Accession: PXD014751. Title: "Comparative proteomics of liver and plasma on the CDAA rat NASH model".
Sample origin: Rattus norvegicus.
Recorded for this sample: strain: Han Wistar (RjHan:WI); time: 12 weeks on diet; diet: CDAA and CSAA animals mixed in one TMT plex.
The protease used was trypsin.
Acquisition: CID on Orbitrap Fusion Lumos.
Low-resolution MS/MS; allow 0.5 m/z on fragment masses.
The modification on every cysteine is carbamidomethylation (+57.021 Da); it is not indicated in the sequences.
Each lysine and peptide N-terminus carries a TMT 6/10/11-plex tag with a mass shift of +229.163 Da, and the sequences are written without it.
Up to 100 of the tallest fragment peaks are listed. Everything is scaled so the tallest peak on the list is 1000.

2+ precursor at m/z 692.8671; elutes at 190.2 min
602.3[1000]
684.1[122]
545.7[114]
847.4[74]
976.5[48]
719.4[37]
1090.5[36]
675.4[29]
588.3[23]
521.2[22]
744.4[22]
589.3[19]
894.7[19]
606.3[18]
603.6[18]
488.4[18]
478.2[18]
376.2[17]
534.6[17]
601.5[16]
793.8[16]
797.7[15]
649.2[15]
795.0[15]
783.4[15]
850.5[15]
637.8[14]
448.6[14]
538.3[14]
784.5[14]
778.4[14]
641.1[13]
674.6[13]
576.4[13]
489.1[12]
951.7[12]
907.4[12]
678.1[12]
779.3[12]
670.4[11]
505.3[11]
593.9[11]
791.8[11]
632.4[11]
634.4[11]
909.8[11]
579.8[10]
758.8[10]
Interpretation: TFQLQENLY
Reliability: 0.99
Theoretical neutral mass: 1383.7237 Da
Share of listed intensity explained: 18%
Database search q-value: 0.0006
Order not fixed by the main ion series: T1-L4, L8-Y9
Marked peaks: 521.2 (y4-NH3), 588.3 (b3-H2O), 684.1 (parent-H2O(2+)), 719.4 (b4), 847.4 (b5), 976.5 (b6), 1090.5 (b7)